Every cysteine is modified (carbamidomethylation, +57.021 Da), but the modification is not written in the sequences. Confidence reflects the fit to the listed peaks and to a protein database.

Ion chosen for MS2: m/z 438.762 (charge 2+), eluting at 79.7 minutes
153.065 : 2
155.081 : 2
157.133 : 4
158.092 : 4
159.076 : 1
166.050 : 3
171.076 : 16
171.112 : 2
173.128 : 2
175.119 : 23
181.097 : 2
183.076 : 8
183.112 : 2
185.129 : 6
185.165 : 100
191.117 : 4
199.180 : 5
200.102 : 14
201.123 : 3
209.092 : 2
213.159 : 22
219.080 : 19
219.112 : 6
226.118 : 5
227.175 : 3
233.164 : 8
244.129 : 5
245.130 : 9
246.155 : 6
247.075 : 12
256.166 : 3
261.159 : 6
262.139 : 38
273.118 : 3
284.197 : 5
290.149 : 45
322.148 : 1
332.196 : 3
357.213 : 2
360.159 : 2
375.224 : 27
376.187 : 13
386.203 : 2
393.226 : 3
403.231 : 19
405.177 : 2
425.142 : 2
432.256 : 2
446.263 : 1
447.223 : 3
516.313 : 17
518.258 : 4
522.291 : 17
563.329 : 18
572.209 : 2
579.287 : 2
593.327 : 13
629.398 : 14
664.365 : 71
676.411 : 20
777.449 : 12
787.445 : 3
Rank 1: VIAAFLDK
Confidence: 0.99
Formula: C42H69N9O11 | Monoisotopic mass: 875.5117 Da | Share of listed intensity explained: 64% | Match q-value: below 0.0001 | Protein match: Uncharacterized protein (SPO1034, Q5LUL9) | Organism: Ruegeria pomeroyi | Measured neutral mass: 875.509 Da | Residues the ladder does not order: D7-K8
Ions assigned:
157.133 → internal IA-CO
185.129 → internal IA
185.165 → a2
191.117 → internal AF-CO
213.159 → b2
219.112 → internal AF
233.164 → internal FL-CO
244.129 → y2-H2O
256.166 → internal IAA
261.159 → internal FL
262.139 → y2
284.197 → b3
290.149 → internal AAF
332.196 → internal AFL
357.213 → y3-H2O
375.224 → y3
376.187 → internal FLD
403.231 → internal IAAF
447.223 → internal AFLD
522.291 → y4
593.327 → y5
664.365 → y6
777.449 → y7

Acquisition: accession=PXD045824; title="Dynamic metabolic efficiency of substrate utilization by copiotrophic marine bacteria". Species listed for the study: Alteromonas macleodii and Ruegeria pomeroyi DSS-3. The sample: strain: DSS-3; material: cells; medium: acetate. Peptides were produced with trypsin as the protease. For these measurements the instrument was Orbitrap Fusion.